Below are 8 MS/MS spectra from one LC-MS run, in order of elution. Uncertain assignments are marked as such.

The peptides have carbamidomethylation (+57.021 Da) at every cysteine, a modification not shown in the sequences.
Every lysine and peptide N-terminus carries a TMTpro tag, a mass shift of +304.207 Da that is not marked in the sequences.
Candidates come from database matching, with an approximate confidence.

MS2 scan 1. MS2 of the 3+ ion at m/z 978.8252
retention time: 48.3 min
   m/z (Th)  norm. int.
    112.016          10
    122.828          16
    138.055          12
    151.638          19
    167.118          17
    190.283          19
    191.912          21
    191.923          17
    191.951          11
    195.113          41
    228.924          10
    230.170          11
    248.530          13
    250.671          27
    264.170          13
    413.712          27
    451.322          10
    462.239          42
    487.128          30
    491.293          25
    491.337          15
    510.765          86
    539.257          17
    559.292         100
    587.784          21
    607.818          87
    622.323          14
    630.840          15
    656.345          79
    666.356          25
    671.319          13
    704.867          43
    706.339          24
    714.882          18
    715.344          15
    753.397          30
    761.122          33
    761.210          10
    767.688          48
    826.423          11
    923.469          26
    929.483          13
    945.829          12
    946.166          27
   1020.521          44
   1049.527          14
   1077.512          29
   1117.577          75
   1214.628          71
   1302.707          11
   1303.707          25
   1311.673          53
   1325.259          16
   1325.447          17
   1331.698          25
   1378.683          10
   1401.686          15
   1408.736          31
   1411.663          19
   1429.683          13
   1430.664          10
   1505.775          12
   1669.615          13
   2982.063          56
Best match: ARSS[Phospho]YGAPPSAPPPPPPPPPQGGSQR
Assignment confidence: 50%
Alternatives: ARS[Phospho]SYGAPPSAPPPPPPPPPQGGSQR - 35%
These differ only in where the modification sits.
From protein: Transmembrane protein 121B (Tmem121b, Q99MX7)
What each peak is under the best match:
167.12  int PP-CO
195.11  int PP
413.71  y8++
462.24  y9++
510.77  y10++
539.26  b7++
559.29  y11++
587.78  b8++
607.82  y12++
630.84  b10-H3PO4++
656.35  y13++
666.36  b11-H3PO4++
671.32  b10-NH3++
704.87  y14++
706.34  b11-H2O++
714.88  b12-H3PO4++
715.34  b11++
753.40  y15++
826.42  y8
923.47  y9
929.48  y19++
946.17  prec-H3PO4+++
1020.52  y10
1077.51  b7
1117.58  y11
1214.63  y12
1311.67  y13
1331.70  b11-H3PO4
1401.69  a11
1408.74  y14
1411.66  b11-H2O
1429.68  b11
1505.78  y15

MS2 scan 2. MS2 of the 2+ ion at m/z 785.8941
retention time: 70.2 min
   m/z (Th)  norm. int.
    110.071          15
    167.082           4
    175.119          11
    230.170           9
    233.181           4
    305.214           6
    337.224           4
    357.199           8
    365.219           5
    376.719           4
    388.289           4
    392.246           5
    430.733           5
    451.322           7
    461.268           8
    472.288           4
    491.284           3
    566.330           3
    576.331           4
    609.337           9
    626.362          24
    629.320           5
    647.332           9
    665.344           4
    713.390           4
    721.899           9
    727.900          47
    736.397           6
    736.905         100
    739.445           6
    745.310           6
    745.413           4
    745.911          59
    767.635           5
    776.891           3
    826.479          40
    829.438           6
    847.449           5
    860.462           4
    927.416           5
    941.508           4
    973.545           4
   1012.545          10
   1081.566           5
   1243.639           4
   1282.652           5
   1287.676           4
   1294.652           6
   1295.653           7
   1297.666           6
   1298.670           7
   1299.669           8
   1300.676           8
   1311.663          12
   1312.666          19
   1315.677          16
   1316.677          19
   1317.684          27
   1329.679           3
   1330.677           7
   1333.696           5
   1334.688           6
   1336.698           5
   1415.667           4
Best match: SS[Phospho]ADSLPGPISR
Assignment confidence: 98%
Mods: phosphorylation on S2; Mass error: +0.8 ppm; Cleavages seen: 8 of 11; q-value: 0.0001; From protein: Nuclear receptor coactivator 5 (Ncoa5, Q91W39)
What each peak is:
175.12  y1
305.21  intact tag
365.22  int LPGP
392.25  b1
461.27  b2-H3PO4
472.29  y4
609.34  y6-NH3
626.36  y6
647.33  b4-H3PO4
736.91  prec-H3PO4++
739.45  y7
745.31  b4
776.89  prec-H2O++
826.48  y8
847.45  b6-H3PO4
927.42  b6-H2O
941.51  y9
1012.55  y10
1081.57  y11-H3PO4

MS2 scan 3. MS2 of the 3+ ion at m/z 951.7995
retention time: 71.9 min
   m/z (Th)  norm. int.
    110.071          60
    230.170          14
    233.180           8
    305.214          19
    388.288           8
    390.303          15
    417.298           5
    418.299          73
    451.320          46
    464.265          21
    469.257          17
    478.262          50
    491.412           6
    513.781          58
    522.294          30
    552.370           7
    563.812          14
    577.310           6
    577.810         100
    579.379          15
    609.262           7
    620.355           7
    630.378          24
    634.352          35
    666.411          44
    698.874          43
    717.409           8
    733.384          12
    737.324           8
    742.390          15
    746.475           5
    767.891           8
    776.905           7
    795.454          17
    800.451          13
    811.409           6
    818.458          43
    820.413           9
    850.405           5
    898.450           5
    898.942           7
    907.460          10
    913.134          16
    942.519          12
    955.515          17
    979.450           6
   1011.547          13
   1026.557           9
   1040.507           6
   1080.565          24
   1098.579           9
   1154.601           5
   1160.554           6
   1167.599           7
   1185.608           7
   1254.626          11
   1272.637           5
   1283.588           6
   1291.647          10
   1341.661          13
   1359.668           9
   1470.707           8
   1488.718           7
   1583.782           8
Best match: IPDSTHAQLESSSSS[Phospho]FESQK
Assignment confidence: 85%
Alternatives: IPDSTHAQLESSSS[Phospho]SFESQK - 5%; IPDSTHAQLESSS[Phospho]SSFESQK - 5%
These differ only in where the modification sits.
Mods: phosphorylation on S15; Mass error: +1.4 ppm; Cleavages seen: 16 of 19; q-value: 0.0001; From protein: Regulating synaptic membrane exocytosis protein 2 (Rims2, Q9EQZ7)
What each peak is under the best match:
110.07  Imm-H
305.21  intact tag
390.30  a1
418.30  b1
451.32  y1
469.26  b6-H2O++
478.26  b6++
513.78  b7++
577.81  b8++
579.38  y2
609.26  int PDSTHA
630.38  b3
634.35  b9++
666.41  y3
698.87  b10++
717.41  b4
733.38  b11-H2O++
742.39  b11++
776.91  b12-H2O++
795.45  y4
800.45  b5-H2O
818.46  b5
820.41  b13-H2O++
942.52  y5
955.52  b6
1011.55  y6-H3PO4
1026.56  b7
1098.58  y7-H3PO4
1185.61  y8-H3PO4
1272.64  y9-H3PO4
1283.59  y8
1359.67  y10-H3PO4
1488.72  y11-H3PO4

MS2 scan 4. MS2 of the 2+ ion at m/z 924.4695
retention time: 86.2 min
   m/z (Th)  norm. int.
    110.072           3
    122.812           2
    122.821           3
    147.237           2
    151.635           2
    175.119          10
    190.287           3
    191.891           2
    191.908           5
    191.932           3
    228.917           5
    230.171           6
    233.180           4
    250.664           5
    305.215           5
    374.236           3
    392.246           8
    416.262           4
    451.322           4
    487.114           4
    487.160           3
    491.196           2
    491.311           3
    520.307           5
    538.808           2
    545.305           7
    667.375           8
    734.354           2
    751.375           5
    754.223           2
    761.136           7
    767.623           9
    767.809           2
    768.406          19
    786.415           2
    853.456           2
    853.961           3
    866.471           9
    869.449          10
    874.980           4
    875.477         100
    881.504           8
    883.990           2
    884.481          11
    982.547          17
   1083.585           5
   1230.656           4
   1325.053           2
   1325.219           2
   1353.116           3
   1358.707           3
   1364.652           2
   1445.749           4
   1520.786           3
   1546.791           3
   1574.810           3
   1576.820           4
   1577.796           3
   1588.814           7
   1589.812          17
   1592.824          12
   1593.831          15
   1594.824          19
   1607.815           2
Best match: SQFTITPGS[Phospho]EQIR
Assignment confidence: 65%
Alternatives: SQFTIT[Phospho]PGSEQIR - 30%
These differ only in where the modification sits.
From protein: Aconitate hydratase, mitochondrial (Aco2, Q99KI0)
What each peak is under the best match:
175.12  y1
305.22  intact tag
392.25  b1
416.26  y3
520.31  b2
545.31  y4
667.38  b3
869.45  y8-H3PO4
875.48  prec-H3PO4++
881.50  b5
982.55  b6
1083.59  y10-H3PO4
1230.66  y11-H3PO4
1358.71  y12-H3PO4

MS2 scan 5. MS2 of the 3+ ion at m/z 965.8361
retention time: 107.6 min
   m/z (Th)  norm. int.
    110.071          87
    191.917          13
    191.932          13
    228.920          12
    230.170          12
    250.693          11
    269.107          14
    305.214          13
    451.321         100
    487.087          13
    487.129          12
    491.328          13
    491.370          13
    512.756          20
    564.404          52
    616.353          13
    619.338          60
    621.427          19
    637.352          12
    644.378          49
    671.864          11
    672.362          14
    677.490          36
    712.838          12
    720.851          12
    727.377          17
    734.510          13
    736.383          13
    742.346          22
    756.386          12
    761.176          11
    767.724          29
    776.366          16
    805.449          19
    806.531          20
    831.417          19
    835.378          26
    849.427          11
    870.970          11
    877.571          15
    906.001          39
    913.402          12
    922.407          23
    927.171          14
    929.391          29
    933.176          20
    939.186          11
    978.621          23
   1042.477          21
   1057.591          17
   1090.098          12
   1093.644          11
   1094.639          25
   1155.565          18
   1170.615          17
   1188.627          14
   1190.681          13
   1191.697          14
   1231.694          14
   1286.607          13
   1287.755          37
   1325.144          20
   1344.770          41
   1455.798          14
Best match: GSTS[Phospho]PDLLMHQGPPDTAEIIK
Assignment confidence: 80%
Alternatives: GST[Phospho]SPDLLMHQGPPDTAEIIK - 10%; GS[Phospho]TSPDLLMHQGPPDTAEIIK - 10%
These differ only in where the modification sits.
What each peak is under the best match:
110.07  Imm-H
269.11  int MH
305.21  intact tag
451.32  y1
564.40  y2
619.34  b4-H3PO4
644.38  y9++
677.49  y3
727.38  b11-H3PO4++
776.37  b11++
805.45  y12++
806.53  y4
831.42  b6-H3PO4
870.97  y13++
877.57  y5
929.39  b6
933.18  prec-H3PO4+++
978.62  y6
1042.48  b7
1057.59  b8-H3PO4
1090.10  y17++
1093.64  y7
1155.57  b8
1188.63  b9-H3PO4
1286.61  b9
1287.76  y9
1344.77  y10
1455.80  y11-NH3

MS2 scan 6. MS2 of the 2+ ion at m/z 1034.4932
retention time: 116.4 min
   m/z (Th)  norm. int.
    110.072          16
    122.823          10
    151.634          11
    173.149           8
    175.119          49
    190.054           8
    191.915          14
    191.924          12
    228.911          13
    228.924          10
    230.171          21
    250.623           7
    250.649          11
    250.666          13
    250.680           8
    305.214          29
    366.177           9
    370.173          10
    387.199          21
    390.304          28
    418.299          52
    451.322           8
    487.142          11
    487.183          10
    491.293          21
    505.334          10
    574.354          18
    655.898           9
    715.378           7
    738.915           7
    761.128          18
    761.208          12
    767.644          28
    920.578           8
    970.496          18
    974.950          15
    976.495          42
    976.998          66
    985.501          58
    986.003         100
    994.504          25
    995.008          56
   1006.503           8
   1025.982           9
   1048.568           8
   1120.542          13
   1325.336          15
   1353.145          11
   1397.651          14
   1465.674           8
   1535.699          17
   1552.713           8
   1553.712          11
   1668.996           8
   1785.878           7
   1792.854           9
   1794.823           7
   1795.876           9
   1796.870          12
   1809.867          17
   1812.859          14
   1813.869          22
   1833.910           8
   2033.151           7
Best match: ISS[Phospho]FENFGSSQLPDR
Assignment confidence: 99%
Mods: phosphorylation on S3; Mass error: +4.0 ppm; Cleavages seen: 7 of 14; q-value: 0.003; From protein: Pro-interleukin-16 (Il16, O54824)
What each peak is:
175.12  y1
305.21  intact tag
370.17  y3-NH3
387.20  y3
390.30  a1
418.30  b1
505.33  b2
574.35  b3-H3PO4
715.38  y6
985.50  prec-H3PO4++
986.00  prec-H3PO4++ iso1
1006.50  y9
1025.98  prec-NH3++
1120.54  y10
1465.67  y13-H3PO4
1552.71  y14-H3PO4
1553.71  y14-H3PO4 iso1
1795.88  b14-H3PO4
1796.87  b14-H3PO4 iso1

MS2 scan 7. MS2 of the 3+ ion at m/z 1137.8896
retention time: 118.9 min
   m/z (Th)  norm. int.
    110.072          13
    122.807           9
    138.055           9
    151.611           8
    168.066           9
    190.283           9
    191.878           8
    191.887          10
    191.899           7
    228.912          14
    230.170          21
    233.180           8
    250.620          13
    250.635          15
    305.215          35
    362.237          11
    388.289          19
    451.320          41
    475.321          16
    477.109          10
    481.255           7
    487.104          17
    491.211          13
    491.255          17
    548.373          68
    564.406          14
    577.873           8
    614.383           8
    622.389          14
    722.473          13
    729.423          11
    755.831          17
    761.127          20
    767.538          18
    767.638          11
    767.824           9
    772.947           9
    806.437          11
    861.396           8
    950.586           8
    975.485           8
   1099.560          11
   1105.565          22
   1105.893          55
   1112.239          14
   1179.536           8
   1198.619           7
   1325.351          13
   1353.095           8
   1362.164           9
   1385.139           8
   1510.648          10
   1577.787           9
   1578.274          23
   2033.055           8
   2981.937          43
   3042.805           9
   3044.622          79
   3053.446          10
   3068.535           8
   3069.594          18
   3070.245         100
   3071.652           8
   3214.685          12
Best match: GLFS[Phospho]DEEDSEDLFSSQSSSKPK
Assignment confidence: 90%
Mods: phosphorylation on S4; Mass error: -3.5 ppm; Cleavages seen: 6 of 21; From protein: WASH complex subunit 2 (Washc2, Q6PGL7)
What each peak is:
305.22  intact tag
362.24  b1
451.32  y1
475.32  b2
548.37  y2
577.87  y5++
622.39  b3
806.44  b5-H3PO4
1510.65  b11-H3PO4

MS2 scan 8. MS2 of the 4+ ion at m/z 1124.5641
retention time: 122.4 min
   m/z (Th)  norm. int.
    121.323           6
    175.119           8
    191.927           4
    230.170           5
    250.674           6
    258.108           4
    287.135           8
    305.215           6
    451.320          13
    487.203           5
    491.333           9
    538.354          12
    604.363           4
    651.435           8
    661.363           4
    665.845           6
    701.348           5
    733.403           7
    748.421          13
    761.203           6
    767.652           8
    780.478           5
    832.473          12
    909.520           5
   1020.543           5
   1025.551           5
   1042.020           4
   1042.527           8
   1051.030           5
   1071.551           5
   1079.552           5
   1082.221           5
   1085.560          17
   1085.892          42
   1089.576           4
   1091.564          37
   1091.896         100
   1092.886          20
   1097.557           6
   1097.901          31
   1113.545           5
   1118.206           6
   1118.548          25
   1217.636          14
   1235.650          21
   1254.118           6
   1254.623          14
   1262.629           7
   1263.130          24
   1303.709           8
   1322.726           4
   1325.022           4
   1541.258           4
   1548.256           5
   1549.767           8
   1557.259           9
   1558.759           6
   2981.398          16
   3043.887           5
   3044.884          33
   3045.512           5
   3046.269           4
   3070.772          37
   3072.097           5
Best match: ALDEVTSSQPPPPPPPPPPTQEAQETTPS[Phospho]LDEELSK
Assignment confidence: 40%
Alternatives: ALDEVTSSQPPPPPPPPPPTQEAQETT[Phospho]PSLDEELSK - 35%; ALDEVTSSQPPPPPPPPPPTQEAQET[Phospho]TPSLDEELSK - 10%; ALDEVTSSQPPPPPPPPPPT[Phospho]QEAQETTPSLDEELSK - 5%; something else - 10%
These differ only in where the modification sits.
From protein: Drebrin (Dbn1, Q9QXS6)
What each peak is under the best match:
305.22  intact tag
451.32  y1
538.35  y2
604.36  b3
651.44  y3
701.35  y9++
733.40  b4
780.48  y4
832.47  b5
909.52  y5
1089.58  b8-H2O
1217.64  b9-H2O
1235.65  b9
1303.71  y9-H3PO4

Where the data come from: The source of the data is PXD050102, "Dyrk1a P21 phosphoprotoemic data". Material from Mus musculus was analysed. The study characterises knock-in mice carrying a human autism-linked Dyrk1a frameshift mutation (I48K) and tests whether early chronic lithium treatment rescues their phenotypes. Whole-brain phospho-proteomes were compared between wild-type and mutant mice, vehicle- or lithium-treated, at postnatal day 21. Only two fraction runs are deposited, so each run likely holds several conditions. Proteolytic enzyme: trypsin. Instrument used: Orbitrap Fusion. Fragmentation used: HCD.